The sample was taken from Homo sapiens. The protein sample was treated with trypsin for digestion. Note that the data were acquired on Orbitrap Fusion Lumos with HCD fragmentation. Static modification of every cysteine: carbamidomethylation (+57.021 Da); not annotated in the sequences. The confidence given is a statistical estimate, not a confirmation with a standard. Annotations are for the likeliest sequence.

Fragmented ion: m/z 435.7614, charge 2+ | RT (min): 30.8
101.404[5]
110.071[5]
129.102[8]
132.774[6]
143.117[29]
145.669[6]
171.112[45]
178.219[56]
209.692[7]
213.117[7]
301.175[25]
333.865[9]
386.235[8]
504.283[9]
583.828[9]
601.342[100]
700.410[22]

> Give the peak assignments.
601.342 y4 | 301.175 y4^2 | 700.410 y5 | 171.112 b2 | 143.117 a2

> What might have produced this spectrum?
AVVPSK[+114.0429]R [98%]

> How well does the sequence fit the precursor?
With a calculated m/z of 435.7614, the error comes to -0.1 ppm.

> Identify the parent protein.
Heterogeneous nuclear ribonucleoprotein C-like 1 (HNRNPCL1, O60812), residues 139 to 145 (not unique: other genes encoding it, 3).

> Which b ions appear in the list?
b2.